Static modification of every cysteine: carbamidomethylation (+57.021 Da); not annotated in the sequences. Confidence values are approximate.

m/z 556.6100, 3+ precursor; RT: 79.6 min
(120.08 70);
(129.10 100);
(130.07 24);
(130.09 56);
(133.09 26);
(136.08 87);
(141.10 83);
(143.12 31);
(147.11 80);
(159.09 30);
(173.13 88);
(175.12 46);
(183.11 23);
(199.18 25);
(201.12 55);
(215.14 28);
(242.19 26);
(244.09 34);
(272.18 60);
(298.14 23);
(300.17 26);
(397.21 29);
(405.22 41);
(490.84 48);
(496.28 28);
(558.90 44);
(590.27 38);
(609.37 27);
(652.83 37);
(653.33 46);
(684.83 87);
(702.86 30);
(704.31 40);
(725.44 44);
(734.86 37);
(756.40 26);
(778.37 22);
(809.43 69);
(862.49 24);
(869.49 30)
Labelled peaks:
- y1-H2O+, 129.10
- Y immonium, 136.08
- y12++, 684.83
- y1+, 147.11
- a2+, 272.18
- y1-NH3+, 130.09
- y12-CH4SO++ M+1, 653.33
- y12-CH4SO++, 652.83
- W immonium, 159.09
- y3+, 397.21
- y4+, 496.28
- y5+, 609.37
- b2+, 300.17
Peptide call: LWSM(+15.99)DTHTALVSYK (90%)
Mods: oxidation on M4 | Chemical formula: C75H114N18O23S | Calculated mass: 1666.8025 Da | Precursor mass error: +3.4 ppm | Intensity explained: 39% | Bond coverage: 5 of 13 | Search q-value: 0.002 | Organism: Saccharomyces cerevisiae

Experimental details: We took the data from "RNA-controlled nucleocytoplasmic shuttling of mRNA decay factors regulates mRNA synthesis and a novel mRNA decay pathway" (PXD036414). organism=Saccharomyces cerevisiae. Conditions of this sample: treatment: anti-FLAG pull-down (bait Xrn1-FLAG); extract: SDS-PAGE in-gel tryptic digest. Cleaved with trypsin. The instrument was Q Exactive, and the fragmentation method was HCD.